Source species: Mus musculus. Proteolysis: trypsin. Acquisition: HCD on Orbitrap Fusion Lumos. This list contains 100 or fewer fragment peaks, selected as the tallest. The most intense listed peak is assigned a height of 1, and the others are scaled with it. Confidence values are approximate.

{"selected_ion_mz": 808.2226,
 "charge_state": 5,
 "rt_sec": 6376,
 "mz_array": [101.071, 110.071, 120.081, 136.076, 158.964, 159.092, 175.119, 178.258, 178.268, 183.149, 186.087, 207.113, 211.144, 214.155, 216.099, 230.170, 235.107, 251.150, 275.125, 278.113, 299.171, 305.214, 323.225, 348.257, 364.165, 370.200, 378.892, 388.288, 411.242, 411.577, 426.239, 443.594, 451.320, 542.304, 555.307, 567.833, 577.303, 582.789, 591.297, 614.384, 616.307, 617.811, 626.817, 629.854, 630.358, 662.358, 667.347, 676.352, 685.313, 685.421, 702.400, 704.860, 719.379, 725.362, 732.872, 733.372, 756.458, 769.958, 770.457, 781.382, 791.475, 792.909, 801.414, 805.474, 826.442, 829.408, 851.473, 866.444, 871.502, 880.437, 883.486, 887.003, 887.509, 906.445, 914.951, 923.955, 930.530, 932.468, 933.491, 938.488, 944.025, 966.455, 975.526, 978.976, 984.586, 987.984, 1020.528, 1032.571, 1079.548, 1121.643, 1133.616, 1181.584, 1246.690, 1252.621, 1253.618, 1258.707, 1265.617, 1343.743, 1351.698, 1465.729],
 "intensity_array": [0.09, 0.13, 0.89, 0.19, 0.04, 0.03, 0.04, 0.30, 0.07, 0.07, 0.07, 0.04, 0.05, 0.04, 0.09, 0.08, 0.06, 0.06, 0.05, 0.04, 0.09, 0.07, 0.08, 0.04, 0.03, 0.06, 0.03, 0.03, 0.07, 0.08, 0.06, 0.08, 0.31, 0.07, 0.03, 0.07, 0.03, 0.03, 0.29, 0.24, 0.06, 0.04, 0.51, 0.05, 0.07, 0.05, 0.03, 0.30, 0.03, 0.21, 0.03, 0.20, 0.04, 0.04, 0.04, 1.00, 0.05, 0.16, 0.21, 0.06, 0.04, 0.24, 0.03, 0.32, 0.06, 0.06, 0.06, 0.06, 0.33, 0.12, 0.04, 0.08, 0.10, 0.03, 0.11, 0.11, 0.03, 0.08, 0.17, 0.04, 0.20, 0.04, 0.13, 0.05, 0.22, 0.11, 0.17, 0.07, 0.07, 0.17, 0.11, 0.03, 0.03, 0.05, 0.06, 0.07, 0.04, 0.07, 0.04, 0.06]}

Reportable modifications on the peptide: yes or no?
Yes. To report: a TMTpro tag on the N-terminus and a TMTpro tag on K29.

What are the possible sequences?
[TMTpro]-FRQDSNEAVGGFFSQIGQLYMVHHLWAYK[TMTpro] - 0.99

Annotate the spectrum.
101.071 → imm. Q
110.071 → imm. H
120.081 → imm. F
136.076 → imm. Y
159.092 → imm. W
186.087 → int. GQ
207.113 → int. FS-CO
216.099 → int. SQ
235.107 → int. FS
251.150 → int. HL
275.125 → int. HH
299.171 → int. QIG
305.214 → intact tag
426.239 → b4^2
451.320 → y1
582.789 → b7-NH3^2
591.297 → b7^2
614.384 → y2
617.811 → b8-H2O^2
626.817 → b8^2
629.854 → y7^2
630.358 → y7^2 13C
667.347 → b9-H2O^2
676.352 → b9^2
685.421 → y3
704.860 → b10^2
733.372 → b11^2
826.442 → y10^2
851.473 → b4
871.502 → y4
880.437 → b13^2
914.951 → b14-H2O^2
923.955 → b14^2
975.526 → y13^2
978.976 → b15-H2O^2
984.586 → y5
987.984 → b15^2
1121.643 → y6
1181.584 → b7
1252.621 → b8
1253.618 → b8 13C
1258.707 → y7
1351.698 → b9
1465.729 → b11

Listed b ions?
b4, b7, b8, b9, b10, b11, b13, b14 and b15.